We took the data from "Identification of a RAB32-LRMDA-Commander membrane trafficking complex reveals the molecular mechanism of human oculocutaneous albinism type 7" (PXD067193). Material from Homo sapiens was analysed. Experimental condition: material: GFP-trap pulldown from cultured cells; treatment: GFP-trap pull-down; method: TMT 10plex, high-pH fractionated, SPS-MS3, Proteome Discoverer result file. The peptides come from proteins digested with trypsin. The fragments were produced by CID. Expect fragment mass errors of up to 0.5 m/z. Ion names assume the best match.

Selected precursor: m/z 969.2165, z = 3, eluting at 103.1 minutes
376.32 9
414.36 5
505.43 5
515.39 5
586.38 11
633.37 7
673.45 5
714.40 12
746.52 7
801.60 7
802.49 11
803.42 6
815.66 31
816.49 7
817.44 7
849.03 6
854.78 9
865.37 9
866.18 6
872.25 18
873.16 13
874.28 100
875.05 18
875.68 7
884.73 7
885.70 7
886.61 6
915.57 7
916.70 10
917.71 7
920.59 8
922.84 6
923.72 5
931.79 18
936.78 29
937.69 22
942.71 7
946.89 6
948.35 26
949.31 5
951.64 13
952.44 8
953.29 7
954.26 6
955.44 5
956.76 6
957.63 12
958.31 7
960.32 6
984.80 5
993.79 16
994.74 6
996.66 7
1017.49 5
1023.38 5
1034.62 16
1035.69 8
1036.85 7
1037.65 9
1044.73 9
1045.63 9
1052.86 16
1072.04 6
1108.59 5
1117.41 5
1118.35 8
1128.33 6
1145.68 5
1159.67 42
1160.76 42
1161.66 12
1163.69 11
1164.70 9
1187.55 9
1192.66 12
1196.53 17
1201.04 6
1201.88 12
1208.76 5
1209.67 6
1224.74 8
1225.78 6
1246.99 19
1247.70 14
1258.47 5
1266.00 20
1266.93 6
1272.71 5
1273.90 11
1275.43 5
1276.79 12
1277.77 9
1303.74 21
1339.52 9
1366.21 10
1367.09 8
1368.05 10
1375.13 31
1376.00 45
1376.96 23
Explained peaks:
ion	m/z
y1	376.32
b2	414.36
y2	505.43
b3	515.39
b4	586.38
y3	633.37
b5	673.45
y4	746.52
b6	802.49
b6 isotope	803.42
b11++	815.66
b12++	872.25
y11++	874.28
b7	915.57
y6	920.59
y12++	931.79
b13++	936.78
b14++	993.79
y7	1034.62
y7 isotope	1035.69
b8	1044.73
y14++	1052.86
y15++	1117.41
y8-H2O	1145.68
b9	1159.67
y8	1163.69
y8 isotope	1164.70
y17++	1196.53
y18++	1246.99
b19++	1266.00
b10	1272.71
y9	1276.79
y9 isotope	1277.77
Match: (+229.16)-ALTASEIEDLK(+229.16)LENSSLQEK(+229.16)
Probability correct: 99%
Other possibilities: none close
Chemical formula: C118[13C]12H220N27[15N]3O43
Theoretical neutral mass: 2904.6264 Da
Intensity explained: 43%
Cleavages seen: 17 of 19
Source protein: Hyaluronan mediated motility receptor (HMMR, O75330)
Species: Homo sapiens
Observed mass: 2904.628 Da
Order not shown by the fragments: A1-L2